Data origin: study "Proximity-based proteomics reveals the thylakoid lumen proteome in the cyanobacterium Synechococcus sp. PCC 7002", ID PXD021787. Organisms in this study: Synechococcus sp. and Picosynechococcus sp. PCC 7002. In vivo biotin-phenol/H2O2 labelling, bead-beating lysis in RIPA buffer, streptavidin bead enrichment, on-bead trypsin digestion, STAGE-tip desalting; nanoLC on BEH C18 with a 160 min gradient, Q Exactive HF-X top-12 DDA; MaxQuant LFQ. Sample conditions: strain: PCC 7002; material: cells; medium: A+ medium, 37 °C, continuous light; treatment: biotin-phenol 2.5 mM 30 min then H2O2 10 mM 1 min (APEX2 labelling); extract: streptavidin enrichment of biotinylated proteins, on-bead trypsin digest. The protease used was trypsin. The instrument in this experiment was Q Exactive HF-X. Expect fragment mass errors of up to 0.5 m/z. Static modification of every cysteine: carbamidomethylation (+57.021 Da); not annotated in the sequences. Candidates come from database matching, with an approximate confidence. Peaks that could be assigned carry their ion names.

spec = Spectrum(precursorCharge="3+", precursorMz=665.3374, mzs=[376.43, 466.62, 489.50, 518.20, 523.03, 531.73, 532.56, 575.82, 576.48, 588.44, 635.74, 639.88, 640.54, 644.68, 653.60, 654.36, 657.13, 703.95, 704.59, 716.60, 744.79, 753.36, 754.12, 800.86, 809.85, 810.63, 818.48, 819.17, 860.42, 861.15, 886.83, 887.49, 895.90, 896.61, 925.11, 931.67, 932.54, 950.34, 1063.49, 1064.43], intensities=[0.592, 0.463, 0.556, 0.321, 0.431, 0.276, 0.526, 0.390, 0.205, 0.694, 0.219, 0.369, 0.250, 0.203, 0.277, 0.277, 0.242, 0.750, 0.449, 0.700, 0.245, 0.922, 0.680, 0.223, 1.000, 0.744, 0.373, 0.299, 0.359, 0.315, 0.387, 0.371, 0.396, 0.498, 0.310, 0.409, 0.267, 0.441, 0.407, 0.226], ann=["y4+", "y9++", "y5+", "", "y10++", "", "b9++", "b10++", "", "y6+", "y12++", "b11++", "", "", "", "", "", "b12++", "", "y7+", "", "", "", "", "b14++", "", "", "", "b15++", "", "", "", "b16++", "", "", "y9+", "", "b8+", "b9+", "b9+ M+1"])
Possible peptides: {"N(+0.98)GIWHDPEISQQVLTAGK": "95%"}
Modified residues: deamidation on N1
Elemental formula: C88H136N24O29
Theoretical neutral mass: 1992.9905 Da
Precursor mass error: -0.1 ppm
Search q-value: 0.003
Precursor neutral mass: 1992.990 Da
Order not fixed by the main ion series: N1-D6, P7-E8, G17-K18